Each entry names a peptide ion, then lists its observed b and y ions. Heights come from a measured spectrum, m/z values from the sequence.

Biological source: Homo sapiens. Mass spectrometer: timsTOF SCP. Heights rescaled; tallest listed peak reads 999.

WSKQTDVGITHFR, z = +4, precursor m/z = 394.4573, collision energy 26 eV
230.127 [669] (y3++)
322.187 [78] (y2)
337.193 [721] (y5++)
365.703 [87] (y6++)
402.214 [556] (b3)
459.246 [730] (y3)
560.294 [999] (y4)
627.317 [417] (b11++)
673.378 [452] (y5)
730.399 [791] (y6)
746.347 [356] (b6)
829.468 [365] (y7)
1015.521 [78] (b9)
1173.601 [78] (y10)

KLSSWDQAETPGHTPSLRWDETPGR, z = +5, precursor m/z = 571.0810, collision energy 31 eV
232.140 [125] (y2)
242.186 [113] (b2)
280.145 [273] (y5++)
301.668 [74] (b5++)
329.193 [424] (y3)
329.218 [243] (b3)
359.182 [276] (b6++)
416.250 [403] (b4)
430.241 [418] (y4)
508.749 [202] (y8++)
559.283 [756] (y5)
565.291 [27] (y9++)
573.775 [228] (b10++)
602.330 [276] (b5)
608.807 [436] (y10++)
622.301 [59] (b11++)
657.333 [999] (y11++)
674.310 [279] (y6)
707.857 [963] (y12++)
717.357 [71] (b6)
719.341 [225] (b13++)
776.387 [762] (y13++)
804.898 [196] (y14++)
818.392 [142] (b15++)
845.415 [237] (b7)
853.424 [646] (y15++)
860.390 [208] (y7)
903.948 [157] (y16++)
916.452 [172] (b8)
968.469 [148] (y17++)
1003.988 [136] (y18++)
1016.491 [30] (y8)
1045.495 [68] (b9)
1089.540 [178] (b19++)
1300.617 [154] (b12)

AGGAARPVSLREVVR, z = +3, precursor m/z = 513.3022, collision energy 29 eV
187.132 [706] (y3++)
257.124 [500] (b4)
274.187 [523] (y2)
328.162 [151] (b5)
329.703 [999] (y5++)
340.696 [428] (b8++)
373.256 [396] (y3)
386.245 [753] (y6++)
429.761 [420] (y7++)
479.296 [801] (y8++)
484.263 [500] (b6)
502.298 [872] (y4)
527.822 [460] (y9++)
583.325 [357] (b12++)
632.860 [634] (b13++)
641.391 [380] (y11++)
680.384 [357] (b8)
682.394 [491] (b14++)
705.420 [507] (y13++)
733.931 [444] (y14++)
880.500 [206] (b10)

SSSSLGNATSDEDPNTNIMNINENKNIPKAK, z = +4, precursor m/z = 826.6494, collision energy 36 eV
346.245 [546] (y3)
349.135 [773] (b4)
443.298 [533] (y4)
462.219 [666] (b5)
519.241 [746] (b6)
556.382 [746] (y5)
578.328 [999] (y10++)
633.284 [306] (b7)
670.425 [346] (y6)
691.891 [919] (y12++)
704.321 [866] (b8)
757.411 [813] (y13++)
798.520 [519] (y7)
813.953 [786] (y14++)
870.975 [972] (y15++)
912.562 [346] (y8)
978.520 [786] (y17++)
1027.047 [932] (y18++)
1149.081 [120] (y20++)
1251.497 [639] (b13)

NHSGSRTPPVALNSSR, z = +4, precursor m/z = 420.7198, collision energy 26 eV
252.109 [441] (b2)
262.151 [506] (y2)
320.152 [376] (b6++)
349.183 [850] (y3)
370.675 [791] (b7++)
419.202 [357] (b8++)
463.226 [999] (y4)
467.728 [500] (b9++)
517.262 [454] (b10++)
576.310 [344] (y5)
639.296 [292] (b6)
647.347 [500] (y6)
740.343 [363] (b7)
783.411 [162] (y15++)
1033.517 [272] (b10)

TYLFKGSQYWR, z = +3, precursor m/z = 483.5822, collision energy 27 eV
265.118 [999] (b2)
361.198 [551] (y2)
462.738 [999] (y7++)
463.243 [471] (b8++)
524.262 [448] (y3)
536.272 [727] (y8++)
592.814 [647] (y9++)
652.320 [384] (y4)
674.346 [559] (y10++)
739.352 [240] (y5)
796.374 [448] (y6)
924.469 [807] (y7)
925.478 [168] (b8)

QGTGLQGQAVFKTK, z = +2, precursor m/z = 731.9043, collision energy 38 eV
248.160 [853] (y2)
344.156 [624] (b4)
376.255 [999] (y3)
523.324 [978] (y4)
878.509 [749] (y8)

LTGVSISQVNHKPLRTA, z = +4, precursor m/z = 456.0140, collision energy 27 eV
272.160 [177] (b3)
347.204 [290] (y3)
411.751 [580] (y7++)
458.261 [419] (b5)
468.772 [564] (y8++)
518.307 [644] (y9++)
557.341 [999] (y5)
625.852 [218] (y11++)
685.436 [580] (y6)
725.910 [459] (y13++)
775.444 [653] (y14++)
822.494 [500] (y7)
936.537 [330] (y8)

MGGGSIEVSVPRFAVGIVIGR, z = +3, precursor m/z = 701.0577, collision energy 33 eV
390.144 [651] (b5)
444.293 [256] (y4)
592.867 [604] (y11++)
614.398 [267] (y6)
685.917 [128] (y13++)
713.467 [256] (y7)
731.339 [349] (b8)
735.451 [302] (y14++)
744.387 [848] (b15++)
856.515 [604] (y16++)
957.052 [999] (y19++)
985.563 [767] (y20++)

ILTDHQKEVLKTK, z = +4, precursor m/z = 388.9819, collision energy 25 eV
248.160 [563] (y2)
376.255 [943] (y3)
443.250 [310] (b4)
483.256 [633] (b8++)
489.340 [703] (y4)
588.408 [760] (y5)
589.332 [394] (b10++)
613.349 [718] (y10++)
663.872 [999] (y11++)
845.545 [563] (y7)
973.604 [703] (y8)

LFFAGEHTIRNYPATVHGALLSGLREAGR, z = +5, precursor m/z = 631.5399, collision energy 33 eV
261.160 [213] (b2)
303.178 [361] (y3)
408.228 [208] (b3)
423.233 [439] (y8++)
432.220 [453] (y4)
479.775 [389] (y9++)
536.317 [51] (y10++)
571.836 [365] (y11++)
600.346 [999] (y12++)
643.836 [495] (b11++)
668.876 [879] (y13++)
701.405 [120] (y6)
718.410 [208] (y14++)
725.367 [166] (b12++)
758.427 [259] (y7)
768.934 [333] (y15++)
802.388 [231] (b7)
804.452 [97] (y16++)
809.412 [97] (b14++)
845.459 [222] (y8)
852.979 [370] (y17++)
909.470 [365] (b16++)
958.543 [213] (y9)
991.532 [194] (y19++)
1199.686 [46] (y12)

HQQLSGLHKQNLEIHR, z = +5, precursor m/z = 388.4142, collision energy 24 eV
266.125 [113] (b2)
312.178 [227] (y2)
394.183 [814] (b3)
425.262 [834] (y3)
455.249 [556] (y7++)
554.305 [999] (y4)
667.389 [608] (y5)
781.432 [999] (y6)
882.469 [731] (b15++)
1037.585 [494] (y8)